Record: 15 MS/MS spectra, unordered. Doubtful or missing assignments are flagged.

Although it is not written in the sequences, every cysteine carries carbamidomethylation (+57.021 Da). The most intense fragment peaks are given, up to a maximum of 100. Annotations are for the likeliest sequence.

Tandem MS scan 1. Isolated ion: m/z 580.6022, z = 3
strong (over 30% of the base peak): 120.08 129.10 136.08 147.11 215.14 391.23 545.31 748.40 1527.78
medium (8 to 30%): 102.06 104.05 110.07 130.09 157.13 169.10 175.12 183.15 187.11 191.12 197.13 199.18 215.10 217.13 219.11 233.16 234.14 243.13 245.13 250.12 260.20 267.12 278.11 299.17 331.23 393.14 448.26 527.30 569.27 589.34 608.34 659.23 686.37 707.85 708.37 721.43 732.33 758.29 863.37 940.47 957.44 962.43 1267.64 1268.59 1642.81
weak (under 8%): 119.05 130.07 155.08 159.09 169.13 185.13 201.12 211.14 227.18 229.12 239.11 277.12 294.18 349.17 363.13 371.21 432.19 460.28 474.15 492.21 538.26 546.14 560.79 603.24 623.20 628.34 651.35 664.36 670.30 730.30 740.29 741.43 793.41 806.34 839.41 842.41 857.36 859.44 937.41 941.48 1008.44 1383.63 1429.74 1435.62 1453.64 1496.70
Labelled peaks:
102.06 → immonium E
104.05 → immonium M
120.08 → immonium F
129.10 → y1-H2O
130.09 → y1-NH3
136.08 → immonium Y
147.11 → y1
215.14 → a2
243.13 → b2
294.18 → y2
391.23 → y3
546.14 → internal-ENYD[+23.9581]
589.34 → y5
659.23 → b5
730.30 → a6
740.29 → b6-H2O
758.29 → b6
857.36 → b7
1383.63 → y11
Best hit: LENYDVVMYPTPFK and an aluminium ion in place of three protons (+23.958 Da), position not fixed by the fragments
Chance of being right: 90%
Could also be: none in contention

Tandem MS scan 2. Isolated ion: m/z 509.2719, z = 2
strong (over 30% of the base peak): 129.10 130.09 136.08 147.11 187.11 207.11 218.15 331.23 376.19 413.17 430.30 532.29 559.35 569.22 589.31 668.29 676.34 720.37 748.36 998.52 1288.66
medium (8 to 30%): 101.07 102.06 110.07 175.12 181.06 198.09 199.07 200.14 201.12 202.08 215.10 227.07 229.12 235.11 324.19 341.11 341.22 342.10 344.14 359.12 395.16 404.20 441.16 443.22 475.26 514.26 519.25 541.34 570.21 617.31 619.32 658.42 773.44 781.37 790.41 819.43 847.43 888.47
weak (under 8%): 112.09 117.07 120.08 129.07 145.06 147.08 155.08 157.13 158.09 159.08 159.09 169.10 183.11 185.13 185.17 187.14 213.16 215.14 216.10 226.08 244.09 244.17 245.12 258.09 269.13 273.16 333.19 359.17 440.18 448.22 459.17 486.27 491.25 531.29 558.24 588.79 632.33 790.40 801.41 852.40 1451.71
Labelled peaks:
101.07 → a1
102.06 → immonium E
129.10 → y1-H2O
130.09 → y1-NH3
147.11 → y1
200.14 → y2-H2O
201.12 → y2-NH3
216.10 → a2
218.15 → y2
226.08 → b2-H2O
227.07 → b2-NH3
244.09 → b2
331.23 → y3
341.11 → b3-H2O
342.10 → b3-NH3
344.14 → internal-DVE
359.12 → b3
430.30 → y4
440.18 → b4-H2O
441.16 → b4-NH3
443.22 → internal-DVEV
459.17 → internal-DDVE
541.34 → y5-H2O
559.35 → y5
569.22 → b5-H2O
570.21 → b5-NH3
658.42 → y6
668.29 → b6-H2O
773.44 → y7
781.37 → b7-H2O
852.40 → b8-H2O
888.47 → y8
Best hit: QDDVEVIAK at M+1
Chance of being right: 90%
Could also be: none in contention

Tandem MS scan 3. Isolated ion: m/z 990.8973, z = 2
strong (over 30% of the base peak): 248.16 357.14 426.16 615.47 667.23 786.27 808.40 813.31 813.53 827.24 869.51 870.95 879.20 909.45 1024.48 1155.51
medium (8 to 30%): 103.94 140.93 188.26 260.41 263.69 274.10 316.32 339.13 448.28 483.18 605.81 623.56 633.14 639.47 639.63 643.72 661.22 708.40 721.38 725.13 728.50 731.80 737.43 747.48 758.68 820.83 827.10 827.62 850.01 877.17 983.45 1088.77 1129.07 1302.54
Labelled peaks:
248.16 → y2
274.10 → b3
357.14 → b4-H2O
448.28 → y4
661.22 → b7-H2O
721.38 → y7
731.80 → y13^2+
808.40 → y8
909.45 → y9
1024.48 → y10
1155.51 → y11
1302.54 → y12
Best hit: ESGTSGCM[+15.9949]MDTSGTN[+0.9840]TVTK
Chance of being right: 95%
Could also be: none in contention

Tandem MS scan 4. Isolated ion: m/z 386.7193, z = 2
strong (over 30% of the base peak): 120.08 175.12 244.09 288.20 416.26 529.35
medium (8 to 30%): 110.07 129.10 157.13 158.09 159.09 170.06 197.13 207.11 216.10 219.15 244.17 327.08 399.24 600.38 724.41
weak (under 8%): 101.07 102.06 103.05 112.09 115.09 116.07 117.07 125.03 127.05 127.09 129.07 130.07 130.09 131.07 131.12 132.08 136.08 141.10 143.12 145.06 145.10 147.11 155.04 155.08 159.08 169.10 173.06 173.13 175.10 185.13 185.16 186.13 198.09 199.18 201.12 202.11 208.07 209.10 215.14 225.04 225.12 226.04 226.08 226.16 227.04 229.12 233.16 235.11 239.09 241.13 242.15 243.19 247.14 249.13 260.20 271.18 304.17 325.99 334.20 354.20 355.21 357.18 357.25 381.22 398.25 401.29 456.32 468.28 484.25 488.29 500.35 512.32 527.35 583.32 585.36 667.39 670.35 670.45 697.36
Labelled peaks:
101.07 → immonium Q
112.09 → immonium R-NH3
129.07 → internal-GA
145.06 → a2
155.04 → b2-H2O
157.13 → internal-AL-CO
158.09 → y1-NH3
173.06 → b2
175.12 → y1
185.13 → internal-AL
216.10 → a3
226.08 → b3-H2O
242.15 → internal-LQ
244.09 → b3
271.18 → y2-NH3
288.20 → y2
357.18 → b4
398.25 → y3-H2O
399.24 → y3-NH3
416.26 → y3
512.32 → y4-NH3
529.35 → y4
600.38 → y5
Best hit: [+27.9949]-SGALQLR
Chance of being right: 75%
Could also be: S[+27.9949]GALQLR (10%)
The site of the modification is ambiguous.

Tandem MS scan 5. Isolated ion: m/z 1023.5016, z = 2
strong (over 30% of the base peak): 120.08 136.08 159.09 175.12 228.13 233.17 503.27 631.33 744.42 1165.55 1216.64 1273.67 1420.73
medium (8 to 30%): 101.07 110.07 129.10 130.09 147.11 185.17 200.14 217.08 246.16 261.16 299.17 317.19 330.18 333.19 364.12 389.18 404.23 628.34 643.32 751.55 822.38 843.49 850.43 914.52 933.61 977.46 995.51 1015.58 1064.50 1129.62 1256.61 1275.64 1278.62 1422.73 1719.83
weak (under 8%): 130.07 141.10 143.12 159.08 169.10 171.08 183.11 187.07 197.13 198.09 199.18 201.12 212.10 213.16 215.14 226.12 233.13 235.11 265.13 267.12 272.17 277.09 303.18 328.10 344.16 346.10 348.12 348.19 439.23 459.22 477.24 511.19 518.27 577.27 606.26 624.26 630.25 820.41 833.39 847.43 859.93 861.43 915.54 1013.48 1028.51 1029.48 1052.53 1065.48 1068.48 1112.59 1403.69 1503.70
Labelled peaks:
101.07 → immonium Q
120.08 → immonium F
159.09 → immonium W
175.12 → y1
185.17 → internal-VI-CO
213.16 → internal-VI
217.08 → internal-SE
233.17 → a2
235.11 → internal-FS
246.16 → y2
261.16 → b2
277.09 → internal-EM[+15.9949]
317.19 → y3
330.18 → b3-H2O
346.10 → internal-SEM[+15.9949]-H2O
348.19 → b3
364.12 → internal-SEM[+15.9949]
459.22 → b4-H2O
477.24 → b4
503.27 → y4
511.19 → internal-FSEM[+15.9949]
606.26 → b5-H2O
624.26 → b5
628.34 → y12-H2O^2+
631.33 → y5
744.42 → y6
843.49 → y7
914.52 → y8
1015.58 → y9
1112.59 → y10-NH3
1129.62 → y10
1216.64 → y11
1273.67 → y12
1420.73 → y13
Best hit: IFSEM[+15.9949]FGSNTAVIQWAAR at M+2
Chance of being right: 99%
Could also be: none in contention

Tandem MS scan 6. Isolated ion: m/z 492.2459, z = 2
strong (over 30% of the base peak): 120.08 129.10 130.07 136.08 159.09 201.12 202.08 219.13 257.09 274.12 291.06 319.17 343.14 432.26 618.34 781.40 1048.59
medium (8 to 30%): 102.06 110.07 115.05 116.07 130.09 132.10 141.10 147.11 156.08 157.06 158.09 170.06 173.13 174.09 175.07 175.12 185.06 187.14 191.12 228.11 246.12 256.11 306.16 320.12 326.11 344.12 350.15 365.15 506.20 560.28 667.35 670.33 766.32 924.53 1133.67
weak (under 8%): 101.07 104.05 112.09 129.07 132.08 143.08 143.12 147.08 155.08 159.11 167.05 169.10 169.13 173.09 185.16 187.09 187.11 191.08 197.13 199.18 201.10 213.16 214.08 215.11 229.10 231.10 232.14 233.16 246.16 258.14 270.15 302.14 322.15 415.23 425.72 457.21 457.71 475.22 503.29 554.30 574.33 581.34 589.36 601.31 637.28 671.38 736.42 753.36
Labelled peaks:
112.09 → immonium R-NH3
136.08 → immonium Y
158.09 → y1-NH3
159.09 → immonium W
174.09 → a2
175.12 → y1
185.06 → b2-NH3
202.08 → b2
215.11 → y2-NH3
232.14 → y2
258.14 → internal-LSG
302.14 → y3-NH3
319.17 → y3
365.15 → b3
415.23 → y4-NH3
432.26 → y4
601.31 → y5-NH3
618.34 → y5
781.40 → y6
Best hit: SNYWLSGR at M+1
Chance of being right: 90%
Could also be: none in contention

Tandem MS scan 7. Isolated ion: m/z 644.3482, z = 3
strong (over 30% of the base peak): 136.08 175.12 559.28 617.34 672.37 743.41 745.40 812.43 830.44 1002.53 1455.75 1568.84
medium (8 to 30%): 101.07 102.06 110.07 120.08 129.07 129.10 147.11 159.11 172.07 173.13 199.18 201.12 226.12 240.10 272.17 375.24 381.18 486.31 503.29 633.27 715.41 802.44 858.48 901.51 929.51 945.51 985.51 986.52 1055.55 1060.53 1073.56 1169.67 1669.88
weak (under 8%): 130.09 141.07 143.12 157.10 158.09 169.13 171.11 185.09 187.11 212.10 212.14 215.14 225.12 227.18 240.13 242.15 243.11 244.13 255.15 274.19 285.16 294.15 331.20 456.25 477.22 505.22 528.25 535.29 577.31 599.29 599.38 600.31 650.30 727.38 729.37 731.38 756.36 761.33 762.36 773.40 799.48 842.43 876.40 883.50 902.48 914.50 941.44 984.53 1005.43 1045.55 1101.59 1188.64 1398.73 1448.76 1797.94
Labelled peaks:
101.07 → immonium Q
129.10 → internal-VG-CO
143.12 → internal-VA-CO
157.10 → internal-VG
158.09 → y1-NH3
159.11 → internal-SV-CO
171.11 → internal-VA
173.13 → internal-LS-CO
175.12 → y1
187.11 → internal-SV
201.12 → internal-LS
226.12 → internal-SVG-H2O
242.15 → internal-LQ
243.11 → internal-QN
244.13 → internal-SVG
274.19 → y2
375.24 → y3
456.25 → b9-H2O^2+
503.29 → y4
600.31 → y5-NH3
617.34 → y5
672.37 → b6
715.41 → a7
727.38 → y6-H2O
743.41 → b7
745.40 → y6
802.44 → a8
812.43 → b8-H2O
830.44 → b8
858.48 → y7
901.51 → a9
929.51 → b9
945.51 → y8
984.53 → y9-H2O
985.51 → y9-NH3
986.52 → b10
1002.53 → y9
1055.55 → b11-H2O
1073.56 → b11
1188.64 → y11
Best hit: RLSSD[+14.0157]VASVGSLQNQTVR
Chance of being right: 20%
Could also be: R[+14.0157]LSSDVASVGSLQNQTVR (10%); anything else (70%)
The site of the modification is ambiguous.

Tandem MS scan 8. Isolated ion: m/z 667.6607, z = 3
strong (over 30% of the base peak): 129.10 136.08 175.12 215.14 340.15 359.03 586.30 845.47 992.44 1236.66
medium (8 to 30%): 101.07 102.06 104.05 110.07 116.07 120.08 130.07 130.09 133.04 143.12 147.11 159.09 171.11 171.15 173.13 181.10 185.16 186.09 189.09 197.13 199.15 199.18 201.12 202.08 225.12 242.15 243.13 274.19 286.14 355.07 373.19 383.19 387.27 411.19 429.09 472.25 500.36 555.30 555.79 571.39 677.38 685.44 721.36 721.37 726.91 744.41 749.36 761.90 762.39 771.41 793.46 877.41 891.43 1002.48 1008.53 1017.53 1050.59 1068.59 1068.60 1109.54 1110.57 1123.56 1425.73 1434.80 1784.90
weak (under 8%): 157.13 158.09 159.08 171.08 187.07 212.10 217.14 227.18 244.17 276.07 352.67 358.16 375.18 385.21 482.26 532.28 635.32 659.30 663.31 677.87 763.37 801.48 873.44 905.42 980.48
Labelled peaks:
101.07 → immonium Q
102.06 → immonium E
133.04 → immonium C(cam)
136.08 → immonium Y
158.09 → y1-NH3
175.12 → y1
274.19 → y2
375.18 → b6^2+
387.27 → y3
472.25 → b4
500.36 → y4
571.39 → y5
586.30 → b5
685.44 → y6
721.36 → a6
749.36 → b6
845.47 → y7
877.41 → b7
992.44 → b8
1008.53 → y8
1123.56 → y9
Best hit: SRVENYQDYCNALLVR at M+1
Chance of being right: 99%
Could also be: none in contention

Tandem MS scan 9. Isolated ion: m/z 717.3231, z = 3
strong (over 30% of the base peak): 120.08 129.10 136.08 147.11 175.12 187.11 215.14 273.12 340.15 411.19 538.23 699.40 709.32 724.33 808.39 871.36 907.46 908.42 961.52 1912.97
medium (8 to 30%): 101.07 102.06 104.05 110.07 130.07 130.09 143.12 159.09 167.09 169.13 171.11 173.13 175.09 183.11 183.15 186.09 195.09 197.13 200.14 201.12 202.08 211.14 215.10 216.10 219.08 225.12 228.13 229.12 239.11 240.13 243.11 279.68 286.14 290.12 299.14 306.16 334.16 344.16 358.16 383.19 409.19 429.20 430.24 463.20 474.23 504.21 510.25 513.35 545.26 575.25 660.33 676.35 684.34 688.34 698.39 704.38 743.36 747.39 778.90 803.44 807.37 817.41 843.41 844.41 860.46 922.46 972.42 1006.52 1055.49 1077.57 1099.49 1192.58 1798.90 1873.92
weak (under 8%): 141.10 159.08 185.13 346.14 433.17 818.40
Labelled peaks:
101.07 → immonium Q
102.06 → immonium E
104.05 → immonium M
120.08 → immonium F
175.12 → y1
187.11 → a2
215.10 → b2
286.14 → b3
306.16 → y2
433.17 → b4
504.21 → b5
575.25 → b6
688.34 → b7
871.36 → y7
972.42 → y8
Best hit: DVAM[+15.9949]AALTNQFTM[+31.9898]SVESMR
Chance of being right: 65%
Could also be: anything else (35%)

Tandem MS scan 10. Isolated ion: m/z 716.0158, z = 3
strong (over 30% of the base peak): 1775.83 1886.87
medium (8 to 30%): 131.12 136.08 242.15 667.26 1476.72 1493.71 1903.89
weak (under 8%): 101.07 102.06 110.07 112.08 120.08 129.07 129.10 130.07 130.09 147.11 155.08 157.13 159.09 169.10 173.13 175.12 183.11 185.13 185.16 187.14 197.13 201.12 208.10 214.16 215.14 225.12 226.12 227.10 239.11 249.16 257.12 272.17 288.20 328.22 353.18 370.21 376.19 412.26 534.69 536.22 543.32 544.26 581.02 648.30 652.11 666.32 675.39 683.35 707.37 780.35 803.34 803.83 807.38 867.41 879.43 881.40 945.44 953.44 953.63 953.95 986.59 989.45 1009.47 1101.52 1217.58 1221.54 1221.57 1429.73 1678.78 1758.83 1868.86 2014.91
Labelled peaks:
101.07 → immonium Q
155.08 → internal-PG
159.09 → immonium W
175.12 → y1
187.14 → internal-TL-CO
197.13 → internal-VP
214.16 → a2
215.14 → internal-TL
225.12 → b2-NH3
226.12 → internal-QP
242.15 → b2
257.12 → internal-QQ
353.18 → b3-NH3
370.21 → b3
376.19 → y4
536.22 → y5
667.26 → y6
683.35 → b12^2+
780.35 → y7
881.40 → y8
1221.54 → y11
1476.72 → y13
1678.78 → y15
1775.83 → y16
1886.87 → y17-NH3
1903.89 → y17
2014.91 → y18-NH3
Best hit: LQQPSDRVPGWTLMCSGGR at M+1
Chance of being right: 99%
Could also be: none in contention

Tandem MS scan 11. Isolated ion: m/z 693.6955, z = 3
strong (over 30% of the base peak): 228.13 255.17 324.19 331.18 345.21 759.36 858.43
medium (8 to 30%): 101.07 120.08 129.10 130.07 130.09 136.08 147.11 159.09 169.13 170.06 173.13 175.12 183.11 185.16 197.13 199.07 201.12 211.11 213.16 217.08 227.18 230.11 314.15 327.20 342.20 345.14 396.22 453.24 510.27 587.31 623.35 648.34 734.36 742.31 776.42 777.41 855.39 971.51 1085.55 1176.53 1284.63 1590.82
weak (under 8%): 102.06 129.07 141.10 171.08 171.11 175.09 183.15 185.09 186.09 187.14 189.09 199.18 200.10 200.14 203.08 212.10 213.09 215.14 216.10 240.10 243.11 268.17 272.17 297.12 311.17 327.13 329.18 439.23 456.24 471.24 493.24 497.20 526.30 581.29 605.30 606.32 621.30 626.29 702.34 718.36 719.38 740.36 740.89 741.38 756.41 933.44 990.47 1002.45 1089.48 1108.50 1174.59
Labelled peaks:
101.07 → immonium Q
102.06 → immonium E
129.10 → y1-H2O
130.09 → y1-NH3
147.11 → y1
169.13 → internal-PV-CO
171.11 → internal-VA
173.13 → internal-IS-CO
183.11 → internal-IS-H2O
185.16 → internal-LV-CO
189.09 → internal-SE-CO
197.13 → internal-PV
199.07 → internal-SE-H2O
200.10 → internal-AQ
201.12 → internal-IS
213.16 → internal-LV
217.08 → internal-SE
227.18 → a2
228.13 → y4-H2O^2+
243.11 → internal-QN
255.17 → b2
268.17 → internal-PVA
314.15 → internal-AQN
324.19 → b3-H2O
327.13 → internal-SEQ-H2O
327.20 → y3-H2O
342.20 → b3
345.14 → internal-SEQ
345.21 → y3
396.22 → internal-QPVA
453.24 → b4-H2O
456.24 → y4-NH3
471.24 → b4
510.27 → internal-PVAQN
581.29 → b5-H2O
587.31 → y5
623.35 → internal-PVAQNL
702.34 → y6
740.89 → y14^2+
759.36 → y7
777.41 → b7-H2O
858.43 → y8
971.51 → y9
1085.55 → y10
1590.82 → y15-H2O
Best hit: [+27.9949]-LISEQPVAQNLVGDNQPTK
Chance of being right: 70%
Could also be: LIS[+27.9949]EQPVAQNLVGDNQPTK (15%); anything else (15%)
The site of the modification is ambiguous.

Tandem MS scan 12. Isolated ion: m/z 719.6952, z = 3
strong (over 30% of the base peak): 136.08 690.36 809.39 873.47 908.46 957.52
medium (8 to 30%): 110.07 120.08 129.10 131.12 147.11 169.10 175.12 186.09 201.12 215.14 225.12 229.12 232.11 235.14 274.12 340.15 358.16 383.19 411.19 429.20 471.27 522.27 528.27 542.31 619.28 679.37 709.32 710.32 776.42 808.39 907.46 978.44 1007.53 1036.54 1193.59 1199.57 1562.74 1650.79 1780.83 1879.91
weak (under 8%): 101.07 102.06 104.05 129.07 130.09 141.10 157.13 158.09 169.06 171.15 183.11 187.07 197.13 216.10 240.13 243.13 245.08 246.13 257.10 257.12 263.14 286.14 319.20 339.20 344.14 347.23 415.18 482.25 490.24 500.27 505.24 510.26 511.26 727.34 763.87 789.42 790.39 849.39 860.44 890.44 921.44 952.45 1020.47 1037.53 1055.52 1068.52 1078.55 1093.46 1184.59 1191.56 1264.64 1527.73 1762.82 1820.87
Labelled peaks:
101.07 → immonium Q
104.05 → immonium M
110.07 → immonium H
136.08 → immonium Y
158.09 → a2
169.06 → b2-NH3
175.12 → y1
186.09 → b2
257.12 → b3
339.20 → internal-AVPA
490.24 → b10-H2O^2+
505.24 → y4-NH3
522.27 → y4
690.36 → y6
789.42 → y7
860.44 → y17-NH3^2+
957.52 → y9
1068.52 → b11
1199.57 → b12
Best hit: GQAYLGGHVNAMPAVPAPSYR at M+1
Chance of being right: 90%
Could also be: none in contention

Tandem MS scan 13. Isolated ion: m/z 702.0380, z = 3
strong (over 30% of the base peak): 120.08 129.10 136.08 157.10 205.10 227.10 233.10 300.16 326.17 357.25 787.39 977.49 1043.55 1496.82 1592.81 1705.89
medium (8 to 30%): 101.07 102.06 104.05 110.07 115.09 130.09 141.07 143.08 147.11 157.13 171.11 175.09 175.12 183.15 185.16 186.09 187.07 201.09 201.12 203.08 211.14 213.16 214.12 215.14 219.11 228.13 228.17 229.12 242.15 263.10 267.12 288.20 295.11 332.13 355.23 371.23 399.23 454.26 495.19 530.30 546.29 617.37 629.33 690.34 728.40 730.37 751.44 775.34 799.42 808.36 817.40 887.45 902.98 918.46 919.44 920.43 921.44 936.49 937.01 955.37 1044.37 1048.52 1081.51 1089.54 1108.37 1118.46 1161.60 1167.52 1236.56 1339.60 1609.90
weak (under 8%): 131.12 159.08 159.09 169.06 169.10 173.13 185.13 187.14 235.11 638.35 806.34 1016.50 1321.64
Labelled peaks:
101.07 → immonium Q
129.10 → y1-H2O
130.09 → y1-NH3
136.08 → immonium Y
147.11 → y1
159.08 → a2
169.06 → b2-H2O
187.07 → b2
242.15 → internal-IGA
300.16 → b3
357.25 → y3
371.23 → a4
399.23 → b4
617.37 → y5
902.98 → y16^2+
1592.81 → y14
1705.89 → y15
Best hit: ADLVIGAYRDQN[+0.9840]GLPYPLK
Chance of being right: 80%
Could also be: ADLVIGAYRDQ[+0.9840]NGLPYPLK (5%); anything else (15%)
The site of the modification is ambiguous.

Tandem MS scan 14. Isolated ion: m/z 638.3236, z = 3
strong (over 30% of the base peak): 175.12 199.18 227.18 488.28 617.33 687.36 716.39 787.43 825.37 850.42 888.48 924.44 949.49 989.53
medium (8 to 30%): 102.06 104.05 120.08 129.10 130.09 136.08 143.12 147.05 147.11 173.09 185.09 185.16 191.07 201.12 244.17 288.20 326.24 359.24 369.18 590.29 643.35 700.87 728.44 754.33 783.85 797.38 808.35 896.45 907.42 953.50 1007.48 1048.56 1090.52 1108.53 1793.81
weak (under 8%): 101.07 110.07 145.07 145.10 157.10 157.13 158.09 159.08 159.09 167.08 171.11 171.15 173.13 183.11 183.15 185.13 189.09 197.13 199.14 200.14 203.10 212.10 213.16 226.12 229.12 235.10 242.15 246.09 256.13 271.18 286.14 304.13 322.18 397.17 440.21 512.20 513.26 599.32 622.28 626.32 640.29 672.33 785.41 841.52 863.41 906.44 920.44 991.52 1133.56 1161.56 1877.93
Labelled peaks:
102.06 → immonium E
143.12 → internal-AV-CO
145.10 → internal-TA-CO
157.13 → internal-AL-CO
158.09 → y1-NH3
171.11 → internal-AV
173.09 → internal-TA
175.12 → y1
185.09 → internal-TT-H2O
185.13 → internal-AL
201.12 → a2
203.10 → internal-TT
226.12 → internal-D[-18.0106]K
229.12 → b2
271.18 → y2-NH3
288.20 → y2
359.24 → y3
397.17 → b4-H2O
488.28 → y4
512.20 → b5
513.26 → b10^2+
590.29 → b12-H2O^2+
599.32 → y5-H2O
617.33 → y5
622.28 → b6-H2O
640.29 → b6
716.39 → y6
754.33 → b7
785.41 → y15^2+
787.43 → y7
797.38 → a8
808.35 → b8-NH3
825.37 → b8
888.48 → y8
896.45 → a9
906.44 → b9-H2O
907.42 → b9-NH3
924.44 → b9
989.53 → y9
1007.48 → b10-H2O
1108.53 → b11-H2O
Best hit: LDDAD[-18.0106]KNAVTTAVEEALR
Chance of being right: 50%
Could also be: LDD[-18.0106]ADKNAVTTAVEEALR (35%); anything else (15%)
The site of the modification is ambiguous.

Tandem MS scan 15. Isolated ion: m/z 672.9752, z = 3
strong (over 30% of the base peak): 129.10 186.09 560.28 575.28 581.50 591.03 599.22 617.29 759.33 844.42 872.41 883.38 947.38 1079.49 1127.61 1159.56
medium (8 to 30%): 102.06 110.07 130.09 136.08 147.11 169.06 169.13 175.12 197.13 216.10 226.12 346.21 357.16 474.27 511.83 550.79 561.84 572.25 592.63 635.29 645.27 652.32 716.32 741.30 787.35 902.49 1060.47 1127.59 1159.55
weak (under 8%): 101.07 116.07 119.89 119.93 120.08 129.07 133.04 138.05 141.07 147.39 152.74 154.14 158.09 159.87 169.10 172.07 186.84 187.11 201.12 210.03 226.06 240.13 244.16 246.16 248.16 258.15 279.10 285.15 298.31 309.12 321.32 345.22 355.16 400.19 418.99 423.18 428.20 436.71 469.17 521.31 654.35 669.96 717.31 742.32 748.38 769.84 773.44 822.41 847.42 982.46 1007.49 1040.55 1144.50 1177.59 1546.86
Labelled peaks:
102.06 → immonium E
110.07 → immonium H
133.04 → immonium C(cam)
158.09 → y1-NH3
175.12 → y1
357.16 → internal-PVC
400.19 → b4
428.20 → b8-NH3^2+
436.71 → b8^2+
572.25 → y10^2+
645.27 → y5
652.32 → y6-CH4SO
716.32 → y6
741.30 → b7-H2O
759.33 → b7
769.84 → b15-H2O^2+
787.35 → y7
844.42 → a8
872.41 → b8
883.38 → y8-CH4SO
947.38 → y8
Best hit: ARGDEETLPVCAAGEM[+15.9949]HR at M+2
Chance of being right: 85%
Could also be: anything else (15%)

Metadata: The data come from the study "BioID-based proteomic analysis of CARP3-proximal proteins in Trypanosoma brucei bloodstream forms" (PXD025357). Biological source: Trypanosoma brucei. Protein cleavage by trypsin. The measurements were made on Q Exactive. Fragment m/z values are singly charged equivalents where a charge could be assigned, and as recorded otherwise.